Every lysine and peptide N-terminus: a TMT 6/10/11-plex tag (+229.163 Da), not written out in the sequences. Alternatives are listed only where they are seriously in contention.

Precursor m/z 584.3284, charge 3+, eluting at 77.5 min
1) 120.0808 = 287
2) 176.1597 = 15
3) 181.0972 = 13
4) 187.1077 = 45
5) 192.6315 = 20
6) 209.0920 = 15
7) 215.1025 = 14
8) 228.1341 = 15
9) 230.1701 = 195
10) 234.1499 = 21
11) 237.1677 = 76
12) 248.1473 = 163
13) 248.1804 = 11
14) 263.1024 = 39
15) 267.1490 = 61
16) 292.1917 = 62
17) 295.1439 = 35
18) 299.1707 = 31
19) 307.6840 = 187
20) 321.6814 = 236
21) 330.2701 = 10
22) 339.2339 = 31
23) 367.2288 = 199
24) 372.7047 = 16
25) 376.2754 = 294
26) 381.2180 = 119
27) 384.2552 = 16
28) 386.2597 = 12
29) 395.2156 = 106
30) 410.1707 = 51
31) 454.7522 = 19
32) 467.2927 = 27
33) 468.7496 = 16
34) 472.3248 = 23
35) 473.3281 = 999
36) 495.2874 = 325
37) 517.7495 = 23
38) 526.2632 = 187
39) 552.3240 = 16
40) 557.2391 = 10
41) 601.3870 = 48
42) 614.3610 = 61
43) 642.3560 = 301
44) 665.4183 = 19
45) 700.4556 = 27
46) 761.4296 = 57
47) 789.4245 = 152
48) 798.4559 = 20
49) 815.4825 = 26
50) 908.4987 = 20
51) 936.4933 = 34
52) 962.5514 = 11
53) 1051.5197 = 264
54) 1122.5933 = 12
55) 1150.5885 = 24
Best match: HQFFFDVQPK
ID confidence: high
Other possibilities: none found
Monoisotopic mass: 1749.9608 Da; Mass error: +1.5 ppm; Bonds covered: 9 of 9; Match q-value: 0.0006; Source protein: Scavenger receptor class B member 1 (emp, Q8IGY0); Protein positions: 467-476; Organism: Drosophila melanogaster
Marked peaks:
1) 120.0808 = 287 <imm(F)>
2) 176.1597 = 15 <none>
3) 181.0972 = 13 <none>
4) 187.1077 = 45 <internal DV-CO>
5) 192.6315 = 20 <none>
6) 209.0920 = 15 <none>
7) 215.1025 = 14 <internal DV>
8) 228.1341 = 15 <internal VQ>
9) 230.1701 = 195 <tag ion>
10) 234.1499 = 21 <none>
11) 237.1677 = 76 <y(2)^2>
12) 248.1473 = 163 <b(2)^2>
13) 248.1804 = 11 <none>
14) 263.1024 = 39 <internal FD>
15) 267.1490 = 61 <internal FF-CO>
16) 292.1917 = 62 <none>
17) 295.1439 = 35 <internal FF>
18) 299.1707 = 31 <none>
19) 307.6840 = 187 <none>
20) 321.6814 = 236 <b(3)^2>
21) 330.2701 = 10 <none>
22) 339.2339 = 31 <a(1)>
23) 367.2288 = 199 <b(1)>
24) 372.7047 = 16 <none>
25) 376.2754 = 294 <y(1)>
26) 381.2180 = 119 <none>
27) 384.2552 = 16 <none>
28) 386.2597 = 12 <none>
29) 395.2156 = 106 <b(4)^2>
30) 410.1707 = 51 <internal FFD>
31) 454.7522 = 19 <none>
32) 467.2927 = 27 <a(2)>
33) 468.7496 = 16 <b(5)^2>
34) 472.3248 = 23 <none>
35) 473.3281 = 999 <y(2)>
36) 495.2874 = 325 <b(2)>
37) 517.7495 = 23 <b(6)-NH3^2>
38) 526.2632 = 187 <b(6)^2>
39) 552.3240 = 16 <none>
40) 557.2391 = 10 <internal FFFD>
41) 601.3870 = 48 <y(3)>
42) 614.3610 = 61 <a(3)>
43) 642.3560 = 301 <b(3)>
44) 665.4183 = 19 <none>
45) 700.4556 = 27 <y(4)>
46) 761.4296 = 57 <a(4)>
47) 789.4245 = 152 <b(4)>
48) 798.4559 = 20 <y(5)-NH3>
49) 815.4825 = 26 <y(5)>
50) 908.4987 = 20 <a(5)>
51) 936.4933 = 34 <b(5)>
52) 962.5514 = 11 <y(6)>
53) 1051.5197 = 264 <b(6)>
54) 1122.5933 = 12 <a(7)>
55) 1150.5885 = 24 <b(7)>

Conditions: Source species: Drosophila melanogaster. The sample: run type: fraction series; strain: w1118; material: thorax (skeletal muscle), male; mixed conditions: age 1 week and 8 weeks; fraction: 7. Proteins were digested with trypsin. MS instrument: Orbitrap Fusion | fragmentation: HCD.